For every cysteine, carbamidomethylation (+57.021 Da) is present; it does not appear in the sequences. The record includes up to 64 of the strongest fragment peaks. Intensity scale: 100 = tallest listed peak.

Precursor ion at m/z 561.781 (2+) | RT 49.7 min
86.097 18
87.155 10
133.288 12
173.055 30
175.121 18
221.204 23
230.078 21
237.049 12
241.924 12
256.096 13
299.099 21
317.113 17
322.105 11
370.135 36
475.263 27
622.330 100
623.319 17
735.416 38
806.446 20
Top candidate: DGGSAIFAQTR [almost certain]
Formula: C47H75N15O17 | Matched intensity: 76% | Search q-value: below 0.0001 | Species: Streptococcus pneumoniae | Measured neutral mass: 1121.547 Da | Stretches of unproven order: D1-G2, A8-T10
Annotation: [(622.330, "y5"), (735.416, "y6"), (370.135, "b5-H2O"), (173.055, "b2"), (475.263, "y4"), (299.099, "b4-H2O"), (230.078, "b3"), (806.446, "y7"), (175.121, "y1"), (86.097, "imm. L/I"), (317.113, "b4")]

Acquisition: Species in the dataset: Streptococcus pneumoniae TIGR4 and Streptococcus pneumoniae D39. Recorded for this sample: strain: D39; genotype: wild type; material: cell lysate; extract: size-exclusion fractions 4-5, >10 kDa, SDS-PAGE band. The proteins had been digested by trypsin. Acquisition was done on Q Exactive HF.